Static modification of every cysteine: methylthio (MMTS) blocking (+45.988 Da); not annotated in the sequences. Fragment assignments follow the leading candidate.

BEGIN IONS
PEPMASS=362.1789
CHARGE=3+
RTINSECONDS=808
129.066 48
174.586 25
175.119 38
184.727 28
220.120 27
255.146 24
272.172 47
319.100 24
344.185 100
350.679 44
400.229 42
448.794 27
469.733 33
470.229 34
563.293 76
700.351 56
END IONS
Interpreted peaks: 175.119 (y1 +R); 272.172 (y2 +P); 400.229 (y3 +Q); 563.293 (y4 +Y); 700.351 (y5 +H); 350.679 (y5^2); 129.066 (b2 +GA); 255.146 (y2-NH3); 470.229 (y7-NH3^2)
Call: GAQQHYQPR [high]
Monoisotopic mass: 1083.5210 Da; Matched intensity: 61%; Protein's organism: Marchantia polymorpha; Precursor neutral mass: 1083.515 Da

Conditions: In terms of species, the sample is from Marchantia polymorpha. Digestion: trypsin. The instrument was Orbitrap Exploris 480, and the fragmentation method was HCD.